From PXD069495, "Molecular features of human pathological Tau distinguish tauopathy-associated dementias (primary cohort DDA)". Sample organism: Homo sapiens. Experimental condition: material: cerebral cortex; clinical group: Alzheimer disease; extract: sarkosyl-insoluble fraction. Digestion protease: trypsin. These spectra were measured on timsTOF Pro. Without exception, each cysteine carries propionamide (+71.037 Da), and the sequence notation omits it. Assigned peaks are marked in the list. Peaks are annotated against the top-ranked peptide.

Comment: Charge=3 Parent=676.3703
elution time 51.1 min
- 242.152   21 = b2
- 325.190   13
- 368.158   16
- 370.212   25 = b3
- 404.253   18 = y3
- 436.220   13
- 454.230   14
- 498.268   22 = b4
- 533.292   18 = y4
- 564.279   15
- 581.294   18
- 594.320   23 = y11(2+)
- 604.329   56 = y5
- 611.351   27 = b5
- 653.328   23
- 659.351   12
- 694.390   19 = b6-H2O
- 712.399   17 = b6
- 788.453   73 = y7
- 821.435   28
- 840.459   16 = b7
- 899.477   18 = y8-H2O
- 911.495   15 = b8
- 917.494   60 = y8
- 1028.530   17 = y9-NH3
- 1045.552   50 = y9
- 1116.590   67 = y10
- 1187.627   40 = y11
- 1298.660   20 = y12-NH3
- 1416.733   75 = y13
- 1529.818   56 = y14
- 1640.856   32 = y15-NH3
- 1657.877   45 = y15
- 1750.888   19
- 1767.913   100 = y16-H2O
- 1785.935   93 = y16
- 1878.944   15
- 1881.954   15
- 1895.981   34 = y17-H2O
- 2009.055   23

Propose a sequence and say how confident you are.
LQQQLTQAAQELAAEKEK (almost certain, 99%)

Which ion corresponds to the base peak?
The signal at m/z 1767.913 corresponds to y16-H2O, namely the last 16 residues (QQLTQAAQELAAEKEK), charge 1+ after loss of water.

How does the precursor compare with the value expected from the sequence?
Error in ppm: +9.7 (calculated m/z 676.3638).